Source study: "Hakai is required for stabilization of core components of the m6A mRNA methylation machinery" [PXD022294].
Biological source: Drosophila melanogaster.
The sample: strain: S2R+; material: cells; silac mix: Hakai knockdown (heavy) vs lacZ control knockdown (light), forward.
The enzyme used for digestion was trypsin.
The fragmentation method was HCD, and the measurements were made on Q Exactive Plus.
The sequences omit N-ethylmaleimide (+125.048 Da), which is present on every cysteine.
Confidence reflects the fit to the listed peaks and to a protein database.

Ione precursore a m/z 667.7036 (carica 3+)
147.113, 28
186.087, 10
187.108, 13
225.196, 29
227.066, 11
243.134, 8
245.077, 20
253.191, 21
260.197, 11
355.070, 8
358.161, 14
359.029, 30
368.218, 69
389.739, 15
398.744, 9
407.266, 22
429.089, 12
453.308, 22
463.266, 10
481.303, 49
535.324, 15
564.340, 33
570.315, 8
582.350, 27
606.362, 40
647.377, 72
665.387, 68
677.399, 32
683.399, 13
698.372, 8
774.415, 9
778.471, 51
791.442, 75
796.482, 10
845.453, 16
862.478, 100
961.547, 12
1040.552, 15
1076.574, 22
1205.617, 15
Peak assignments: 147.113 [y(1) +K], 260.197 [y(2) +I], 407.266 [y(3) +F], 535.324 [y(4) +Q], 606.362 [y(5) +A], 677.399 [y(6) +A], 791.442 [y(7) +N], 862.478 [y(8) +A], 961.547 [y(9) +V], 1076.574 [y(10) +D], 1205.617 [y(11) +E], 253.191 [b(2) +[+26.0157]-LL], 368.218 [b(3) +D], 481.303 [b(4) +I], 582.350 [b(5) +T], 683.399 [b(6) +T], 796.482 [b(7) +I], 1040.552 [b(9) +ED], 774.415 [y(7)-NH3], 845.453 [y(8)-NH3], 564.340 [b(5)-H2O], 665.387 [b(6)-H2O], 778.471 [b(7)-H2O], 225.196 [a(2)], 453.308 [a(4)], 186.087 [internal AN], 227.066 [internal ED-H2O], 243.134 [internal IE], 245.077 [internal ED], 358.161 [internal IED]
Putative peptide: [+26.0157]-LLDITTIEDVANAAQFIK
Assignment confidence: good, 85%
PTMs: an acetaldehyde adduct on the N-terminus
Monoisotopic mass: 2000.0830 Da
Error: +3.0 ppm
Bond coverage: 16 of 17
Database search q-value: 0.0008
Protein: GTPase-GDP dissociation stimulator vimar (vimar, A1Z6S7)
Taxon: Drosophila melanogaster
Observed mass: 2000.089 Da
Order not shown by the fragments: L1-L2